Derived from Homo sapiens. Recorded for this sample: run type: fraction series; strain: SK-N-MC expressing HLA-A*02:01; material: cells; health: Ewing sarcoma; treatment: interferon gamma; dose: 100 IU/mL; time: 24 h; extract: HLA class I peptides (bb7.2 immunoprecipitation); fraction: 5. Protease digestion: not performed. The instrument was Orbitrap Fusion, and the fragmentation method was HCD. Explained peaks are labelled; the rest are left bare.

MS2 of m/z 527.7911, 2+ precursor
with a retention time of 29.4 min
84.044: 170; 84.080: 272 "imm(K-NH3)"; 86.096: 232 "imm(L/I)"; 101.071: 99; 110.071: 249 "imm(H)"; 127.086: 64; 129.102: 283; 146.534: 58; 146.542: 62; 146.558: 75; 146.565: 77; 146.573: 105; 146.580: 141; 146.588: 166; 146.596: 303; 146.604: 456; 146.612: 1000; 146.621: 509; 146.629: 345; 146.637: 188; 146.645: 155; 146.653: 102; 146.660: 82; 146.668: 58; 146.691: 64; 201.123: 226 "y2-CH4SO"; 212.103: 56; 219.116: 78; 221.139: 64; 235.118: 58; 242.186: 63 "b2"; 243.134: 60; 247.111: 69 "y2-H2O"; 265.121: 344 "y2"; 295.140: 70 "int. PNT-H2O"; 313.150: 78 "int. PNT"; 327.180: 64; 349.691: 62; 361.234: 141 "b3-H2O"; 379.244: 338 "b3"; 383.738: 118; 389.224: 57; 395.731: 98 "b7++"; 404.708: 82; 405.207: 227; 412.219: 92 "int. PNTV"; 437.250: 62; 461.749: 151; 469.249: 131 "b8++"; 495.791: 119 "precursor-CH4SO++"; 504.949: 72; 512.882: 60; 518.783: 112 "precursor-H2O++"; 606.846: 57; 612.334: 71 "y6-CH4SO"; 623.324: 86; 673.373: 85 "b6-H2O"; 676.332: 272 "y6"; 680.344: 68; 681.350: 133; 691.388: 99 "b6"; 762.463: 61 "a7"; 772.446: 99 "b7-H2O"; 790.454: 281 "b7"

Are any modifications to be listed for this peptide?
Affirmative: oxidation on M8.

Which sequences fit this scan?
KIHPNTVM[Oxidation]V (very high, 99%)

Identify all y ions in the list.
y2 and y6.

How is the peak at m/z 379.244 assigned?
The signal at m/z 379.244 is annotated b3: the first 3 residues (KIH), charge 1+.